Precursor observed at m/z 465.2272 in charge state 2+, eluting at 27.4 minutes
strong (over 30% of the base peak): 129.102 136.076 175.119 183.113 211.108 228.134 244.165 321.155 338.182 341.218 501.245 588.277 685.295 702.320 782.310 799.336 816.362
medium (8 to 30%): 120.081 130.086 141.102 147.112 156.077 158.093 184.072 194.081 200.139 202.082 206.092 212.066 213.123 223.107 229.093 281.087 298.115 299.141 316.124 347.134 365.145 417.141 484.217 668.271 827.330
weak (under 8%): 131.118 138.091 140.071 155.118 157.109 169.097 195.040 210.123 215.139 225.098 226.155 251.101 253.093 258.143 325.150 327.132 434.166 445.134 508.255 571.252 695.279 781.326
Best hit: LNNSYYR (near certain)
PTMs: none | Elemental formula: C41H60N12O13 | Monoisotopic mass: 928.4403 Da | Matched intensity: 66% | Bond coverage: 6 of 6 | Organism: Treponema denticola | Order not fixed by the main ion series: none
Labelled peaks: 175.119 (y1+); 702.320 (y5+); 816.362 (y6+); 136.076 (imm Y); 338.182 (y2+); 588.277 (y4+); 321.155 (y2-NH3+); 799.336 (y6-NH3+); 211.108 (b2-NH3+); 501.245 (y3+); 228.134 (b2+); 685.295 (y5-NH3+); 158.093 (y1-NH3+); 365.145 (int(NSY)); 229.093 (int(NN)); 299.141 (int(YY-CO)); 484.217 (y3-NH3+); 202.082 (int(NS)); 298.115 (int(NNS-H2O)); 200.139 (a2+); 223.107 (int(SY-CO)); 184.072 (int(NS-H2O)); 316.124 (int(NNS)); 347.134 (int(NSY-H2O)); 157.109 (y1-H2O+); 210.123 (b2-H2O+); 325.150 (b3-NH3+); 571.252 (y4-NH3+); 327.132 (int(YY)); 251.101 (int(SY))

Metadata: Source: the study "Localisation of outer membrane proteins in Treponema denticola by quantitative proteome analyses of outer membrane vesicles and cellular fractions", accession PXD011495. The sample originates from Treponema denticola ATCC 35405. The protein sample was treated with trypsin for digestion. The instrument used was Q Exactive.